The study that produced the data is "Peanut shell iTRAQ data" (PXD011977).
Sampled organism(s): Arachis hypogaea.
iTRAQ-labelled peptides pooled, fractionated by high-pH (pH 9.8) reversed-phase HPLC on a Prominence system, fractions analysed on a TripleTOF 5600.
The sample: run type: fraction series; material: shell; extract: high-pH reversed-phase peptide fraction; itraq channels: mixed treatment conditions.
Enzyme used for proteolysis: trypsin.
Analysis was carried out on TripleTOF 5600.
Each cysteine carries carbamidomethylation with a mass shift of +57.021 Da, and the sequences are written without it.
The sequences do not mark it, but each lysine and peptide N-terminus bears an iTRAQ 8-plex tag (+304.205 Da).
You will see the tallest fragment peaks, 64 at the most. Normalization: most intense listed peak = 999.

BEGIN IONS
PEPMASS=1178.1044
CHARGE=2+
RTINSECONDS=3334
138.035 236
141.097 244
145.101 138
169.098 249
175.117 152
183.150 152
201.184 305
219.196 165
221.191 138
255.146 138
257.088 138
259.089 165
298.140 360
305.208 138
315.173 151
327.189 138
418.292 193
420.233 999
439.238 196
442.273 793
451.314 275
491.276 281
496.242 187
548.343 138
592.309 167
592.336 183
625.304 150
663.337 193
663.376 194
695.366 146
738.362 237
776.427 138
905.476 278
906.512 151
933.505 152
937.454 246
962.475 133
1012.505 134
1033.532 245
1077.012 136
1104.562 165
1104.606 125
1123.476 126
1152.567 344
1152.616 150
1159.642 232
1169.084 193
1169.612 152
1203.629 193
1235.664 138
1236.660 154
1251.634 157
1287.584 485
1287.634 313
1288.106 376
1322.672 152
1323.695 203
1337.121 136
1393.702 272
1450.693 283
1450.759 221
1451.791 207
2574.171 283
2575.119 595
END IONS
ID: DATALEGAAVTLAELGEYTR
Certainty: probable, 90%
Formula: C95[13C]7H167N26[15N]O36
Calculated monoisotopic mass: 2354.2272 Da
Explained intensity: 33%
Bond coverage: 13 of 19
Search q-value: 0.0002
Peak assignments:
y1 +R: 175.117
y3 +YT: 439.238
y5 +GE: 625.304
y6 +L: 738.362
y10: 1152.567
y11 +V: 1251.634
y12 +A: 1322.672
y13 +A: 1393.702
y14 +G: 1450.759
b1 +D: 420.233
b2 +A: 491.276
b3 +T: 592.309
b5 +AL: 776.427
b6 +E: 905.476
b8 +GA: 1033.532
b9 +A: 1104.606
b10 +V: 1203.629
precursor-H2O++: 1169.084
precursor-NH3++: 1169.612
cleaved tag: 305.208